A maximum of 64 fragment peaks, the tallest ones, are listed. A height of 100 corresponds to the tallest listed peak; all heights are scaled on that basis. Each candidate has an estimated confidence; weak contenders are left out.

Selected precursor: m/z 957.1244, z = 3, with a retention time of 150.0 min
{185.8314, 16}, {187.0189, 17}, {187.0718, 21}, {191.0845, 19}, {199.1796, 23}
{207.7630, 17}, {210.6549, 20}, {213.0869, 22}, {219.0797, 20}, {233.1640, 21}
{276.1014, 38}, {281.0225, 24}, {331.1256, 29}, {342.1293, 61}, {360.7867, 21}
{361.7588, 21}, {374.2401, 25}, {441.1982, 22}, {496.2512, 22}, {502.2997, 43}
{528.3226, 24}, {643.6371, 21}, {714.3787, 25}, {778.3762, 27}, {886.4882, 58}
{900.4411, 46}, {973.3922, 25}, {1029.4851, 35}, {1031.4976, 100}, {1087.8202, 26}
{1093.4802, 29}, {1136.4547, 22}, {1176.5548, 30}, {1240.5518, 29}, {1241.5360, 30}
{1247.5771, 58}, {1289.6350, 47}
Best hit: MSGADLEQASLKDAVLFEADM(ox)EGANLK
Probability correct: 90%
Not ruled out: none
Calculated monoisotopic mass: 2868.3521 Da
Precursor error: -0.3 ppm
Share of listed intensity explained: 41%
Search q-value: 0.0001
Protein: Pentapeptide repeat family protein (CT2067, Q8KAT8)
Residues: 145-171
Order not shown by the fragments: M1-S2, A4-L16, E18-D20, M21-E22, G23-A24, N25-K27
Fragment annotation: 374.2401 y3; 502.2997 y5; 778.3762 y7; 1093.4802 y10; 1240.5518 y11; 219.0797 b2; 276.1014 b3; 714.3787 y7-CH4SO; 900.4411 y9-CH4SO; 1029.4851 y10-CH4SO; 1176.5548 y11-CH4SO; 1289.6350 y12-CH4SO; 973.3922 b10-NH3; 191.0845 a2; 331.1256 internal SGAD

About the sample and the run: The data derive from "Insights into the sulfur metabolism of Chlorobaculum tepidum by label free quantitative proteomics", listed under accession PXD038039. The origin of the sample is Chlorobaculum tepidum TLS. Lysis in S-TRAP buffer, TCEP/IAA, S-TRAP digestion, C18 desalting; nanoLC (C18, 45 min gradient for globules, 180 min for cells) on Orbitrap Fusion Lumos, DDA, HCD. The sample: material: whole cell lysate; time: 40 hours post incubation. Proteins were cut into peptides with trypsin. Ion dissociation was performed by HCD.